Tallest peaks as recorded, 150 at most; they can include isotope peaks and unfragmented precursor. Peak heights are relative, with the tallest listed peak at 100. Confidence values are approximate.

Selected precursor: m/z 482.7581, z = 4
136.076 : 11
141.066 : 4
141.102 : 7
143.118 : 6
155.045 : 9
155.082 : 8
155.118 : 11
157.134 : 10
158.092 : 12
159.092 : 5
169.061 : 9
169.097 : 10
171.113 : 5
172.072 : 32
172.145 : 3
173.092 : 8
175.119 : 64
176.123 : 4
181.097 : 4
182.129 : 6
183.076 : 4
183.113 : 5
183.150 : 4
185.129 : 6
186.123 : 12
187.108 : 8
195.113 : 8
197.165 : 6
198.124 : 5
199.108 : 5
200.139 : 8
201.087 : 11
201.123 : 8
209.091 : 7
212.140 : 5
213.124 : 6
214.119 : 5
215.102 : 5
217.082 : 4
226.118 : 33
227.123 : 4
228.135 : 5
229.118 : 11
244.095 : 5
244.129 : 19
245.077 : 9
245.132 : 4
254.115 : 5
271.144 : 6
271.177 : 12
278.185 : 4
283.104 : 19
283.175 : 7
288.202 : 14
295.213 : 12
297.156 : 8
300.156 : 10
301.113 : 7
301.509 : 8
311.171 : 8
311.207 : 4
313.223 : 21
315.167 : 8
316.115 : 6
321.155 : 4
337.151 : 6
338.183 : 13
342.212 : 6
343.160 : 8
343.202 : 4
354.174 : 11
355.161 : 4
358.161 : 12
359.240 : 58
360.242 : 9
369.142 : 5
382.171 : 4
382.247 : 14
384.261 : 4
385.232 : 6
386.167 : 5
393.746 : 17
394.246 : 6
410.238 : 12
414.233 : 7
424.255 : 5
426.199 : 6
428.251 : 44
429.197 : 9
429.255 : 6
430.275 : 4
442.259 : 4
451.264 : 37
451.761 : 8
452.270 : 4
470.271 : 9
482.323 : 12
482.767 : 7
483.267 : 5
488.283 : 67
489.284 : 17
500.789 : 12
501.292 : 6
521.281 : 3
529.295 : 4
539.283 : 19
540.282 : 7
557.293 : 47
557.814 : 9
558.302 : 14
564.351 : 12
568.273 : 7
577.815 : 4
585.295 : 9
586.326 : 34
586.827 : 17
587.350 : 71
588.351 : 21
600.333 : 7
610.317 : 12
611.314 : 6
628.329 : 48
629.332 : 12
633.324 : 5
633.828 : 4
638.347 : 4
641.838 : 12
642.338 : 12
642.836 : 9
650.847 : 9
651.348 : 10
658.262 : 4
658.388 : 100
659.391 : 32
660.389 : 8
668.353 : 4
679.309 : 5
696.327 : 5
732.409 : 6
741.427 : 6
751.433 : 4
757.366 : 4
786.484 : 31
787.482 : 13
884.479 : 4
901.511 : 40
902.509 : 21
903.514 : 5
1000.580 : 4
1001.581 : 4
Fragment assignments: 658.39 = y6 | 587.35 = y5 | 488.28 = y4 | 175.12 = y1 | 359.24 = y3 | 628.33 = b6 | 557.29 = b5 | 428.25 = b4 | 901.51 = y8 | 586.33 = y11^2+ | 172.07 = int(GN) | 659.39 = y6 M+1 | 786.48 = y7 | 902.51 = y8 M+1 | 588.35 = y5 M+1 | 313.22 = b3 | 244.13 = int(DK) | 283.10 = int(EGN-18) | 539.28 = b5-18 | 489.28 = y4 M+1 | 586.83 = y11^2+ M+1 | 393.75 = y7^2+ | 288.20 = y2 | 787.48 = y7 M+1 | 610.32 = b6-18 | 642.34 = y12-17^2+ | 295.21 = b3-18 | 629.33 = b6 M+1 | 641.84 = y12-18^2+ | 500.79 = y9^2+ | 186.12 = int(NV-28) | 358.16 = int(LDE) | 158.09 = y1-17 | 271.18 = y2-17 | 410.24 = b4-18 | 201.09 = int(EA) | 229.12 = int(LD) | 651.35 = y12^2+ M+1 | 157.13 = int(AL-28) | 300.16 = int(ALD) | 642.84 = y12-17^2+ M+1 | 470.27 = y4-18 | 557.81 = y10^2+ | 245.08 = int(DE) | 360.24 = y3 M+1 | 650.85 = y12^2+ | 429.20 = int(ALDE) | 660.39 = y6 M+2 | 173.09 = int(EA-28) | 187.11 = int(VD-28) | 201.12 = int(LD-28) | 315.17 = int(DKA) | 200.14 = b2 | 600.33 = a6 | 540.28 = b5-18 M+1 | 301.11 = int(EGN) | 414.23 = int(VDKA) | 394.25 = y7^2+ M+1 | 143.12 = int(AV-28) | 185.13 = int(AL) | 342.21 = y3-17 | 501.29 = y9^2+ M+1 | 429.26 = b4 M+1 | 385.23 = y7-17^2+ | 182.13 = b2-18 | 316.12 = int(DEA) | 215.10 = int(VD) | 214.12 = int(NV) | 183.11 = b2-17 | 903.51 = y8 M+2 | 171.11 = int(AV) | 386.17 = int(GNVD) | 757.37 = b7 | 529.30 = a5 | 1000.58 = y9 | 176.12 = y1 M+1 | 884.48 = y8-17 | 183.08 = int(EA-18) | 1001.58 = y9 M+1 | 217.08 = int(DE-28) | 245.13 = int(DK) M+1 | 577.82 = y11-17^2+ | 172.15 = a2
First choice: KALDEAEGNVDKAVEALR
Certainty: secure, 99%
Other possibilities: none found
Matched intensity: 73%
Cleavages seen: 16 of 17
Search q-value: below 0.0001

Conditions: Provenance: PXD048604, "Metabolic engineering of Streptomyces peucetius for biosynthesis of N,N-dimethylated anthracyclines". This sample is of Streptomyces peucetius subsp. caesius origin. The proteins underwent trypsin digestion. Mass spectrometer Q Exactive HF, fragmentation HCD.